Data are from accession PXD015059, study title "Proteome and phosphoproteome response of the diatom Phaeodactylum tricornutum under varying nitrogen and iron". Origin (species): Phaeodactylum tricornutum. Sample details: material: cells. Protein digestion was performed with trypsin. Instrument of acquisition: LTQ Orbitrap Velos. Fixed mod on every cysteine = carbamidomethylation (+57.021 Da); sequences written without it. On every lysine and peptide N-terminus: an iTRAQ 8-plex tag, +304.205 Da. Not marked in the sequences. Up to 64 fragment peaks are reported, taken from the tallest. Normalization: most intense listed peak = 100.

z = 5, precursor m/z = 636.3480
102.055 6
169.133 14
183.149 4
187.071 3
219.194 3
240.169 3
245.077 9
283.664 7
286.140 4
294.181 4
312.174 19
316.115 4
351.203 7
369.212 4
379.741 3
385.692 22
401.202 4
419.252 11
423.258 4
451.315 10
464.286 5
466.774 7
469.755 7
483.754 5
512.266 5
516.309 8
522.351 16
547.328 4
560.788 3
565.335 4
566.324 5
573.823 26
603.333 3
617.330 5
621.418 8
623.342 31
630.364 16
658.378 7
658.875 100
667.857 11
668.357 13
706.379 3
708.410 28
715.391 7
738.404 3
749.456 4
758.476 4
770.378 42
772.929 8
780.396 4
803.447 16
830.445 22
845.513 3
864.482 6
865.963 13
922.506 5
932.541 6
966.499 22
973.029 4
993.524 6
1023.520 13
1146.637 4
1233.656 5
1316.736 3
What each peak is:
102.06 Imm-E
187.07 int(AD)
245.08 int(DE)
286.14 int(EVG)
316.12 int(ADE)
351.20 int(PVGP)
369.21 int(GPIT)
379.74 y4^2
401.20 int(TLAD)
419.25 b1
423.26 y5^2
451.32 y1
464.29 int(PVGPI)
466.77 y6^2
516.31 y7^2
522.35 y2
565.34 int(PVGPIT)
566.32 b2
573.82 y8^2
621.42 y3
623.34 b3
630.36 y9^2
658.88 y10^2
706.38 b4-CH4SO
708.41 y11^2
758.48 y4
770.38 b4
772.93 y12^2
803.45 y21^3
830.45 y13^2
845.51 y5
865.96 y14^2
922.51 y15^2
932.54 y6
966.50 b6
973.03 y16^2
1023.52 b7
1146.64 y8
1233.66 b9
1316.74 y10
Ranked matches:
1) NFGM[Oxidation]PVGPITLADEVGIDVSSHVAK, probability 99%
Modified residues: oxidation on M4
Molecular formula: C127[13C]14H229N35[15N]2O43S
Calculated monoisotopic mass: 3176.7001 Da
Matched intensity: 75%
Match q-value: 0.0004
Protein: enoyl-CoA hydratase (PTTT1_LOCUS37933, A0A8J9SSE8)
Position in protein: 501-525